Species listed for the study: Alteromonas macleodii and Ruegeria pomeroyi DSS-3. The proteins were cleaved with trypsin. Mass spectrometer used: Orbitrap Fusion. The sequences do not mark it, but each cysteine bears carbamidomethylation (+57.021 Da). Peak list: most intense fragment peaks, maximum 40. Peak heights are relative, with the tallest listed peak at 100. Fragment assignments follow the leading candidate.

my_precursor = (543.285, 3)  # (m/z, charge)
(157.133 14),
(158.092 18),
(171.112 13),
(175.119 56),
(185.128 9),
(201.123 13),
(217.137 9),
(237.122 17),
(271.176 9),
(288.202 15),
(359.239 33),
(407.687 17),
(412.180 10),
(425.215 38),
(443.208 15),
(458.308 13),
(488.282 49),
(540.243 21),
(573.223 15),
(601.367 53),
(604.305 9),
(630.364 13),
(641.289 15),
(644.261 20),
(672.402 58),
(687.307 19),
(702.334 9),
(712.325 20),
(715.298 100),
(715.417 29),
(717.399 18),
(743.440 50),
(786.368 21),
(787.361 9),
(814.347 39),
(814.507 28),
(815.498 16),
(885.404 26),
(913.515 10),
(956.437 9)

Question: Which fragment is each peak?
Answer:
mz,ion
157.133,int. AL-CO
158.092,y1-NH3
171.112,int. AV
175.119,y1
185.128,int. AL
271.176,y2-NH3
288.202,y2
359.239,y3
407.687,b8²⁺
443.208,b9²⁺
488.282,y4
573.223,b5
601.367,y5
644.261,b6
672.402,y6
687.307,a7
715.298,b7
743.440,y7
885.404,b9
956.437,b10

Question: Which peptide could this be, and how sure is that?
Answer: {"ADRDDAAVAAALEALR": 0.99}

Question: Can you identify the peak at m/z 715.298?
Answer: Assignment for m/z 715.298: b7, i.e. the first 7 residues (ADRDDAA), charge 1+.

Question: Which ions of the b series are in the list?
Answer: b5, b6, b7, b8, b9 and b10.

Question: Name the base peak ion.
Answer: m/z 715.298 is due to b7, that is, the first 7 residues (ADRDDAA), charge 1+.